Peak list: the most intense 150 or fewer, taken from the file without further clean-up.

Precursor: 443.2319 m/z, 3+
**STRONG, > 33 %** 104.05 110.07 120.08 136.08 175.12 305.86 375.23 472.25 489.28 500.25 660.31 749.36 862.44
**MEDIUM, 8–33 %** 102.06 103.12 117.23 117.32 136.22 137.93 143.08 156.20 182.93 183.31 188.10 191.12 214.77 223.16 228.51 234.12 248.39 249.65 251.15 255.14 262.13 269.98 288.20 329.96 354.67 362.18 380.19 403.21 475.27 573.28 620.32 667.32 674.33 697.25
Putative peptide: NTLHLQ(+0.98)MNSLR - high
Calculated mass: 1326.6714 Da | Precursor mass error: +1.8 ppm | Matched intensity: 51% | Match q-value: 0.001 | Protein: Probable non-functional immunoglobulin heavy variable 3-38-3 (IGHV3-38-3, P0DTE1) | Protein positions: 94-104 | Protein's organism: Homo sapiens
Peak identities: Imm-M = 104.05 | Imm-H = 110.07 | y1 = 175.12 | a2 = 188.10 | int. LH-CO = 223.16 | int. LH = 251.15 | y2 = 288.20 | y3 = 375.23 | int. HLQ(+0.98) = 380.19 | y4-NH3 = 472.25 | y4 = 489.28 | y8(2+) = 500.25 | y5 = 620.32 | y6 = 749.36 | y7 = 862.44

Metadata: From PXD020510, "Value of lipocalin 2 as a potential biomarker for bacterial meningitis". The sample analysed here came from Homo sapiens. CSF (50 uL) digested with heat-stable immobilized trypsin (SMART digest), desalted on SOLAu plates; label-free nanoUHPLC-MS/MS on Q Exactive HF, 60 min gradient, top-12 HCD DDA; pooled QC injected every 10 samples. Sample conditions: material: cerebrospinal fluid. Digestion protease: trypsin. Spectra were acquired on Q Exactive HF.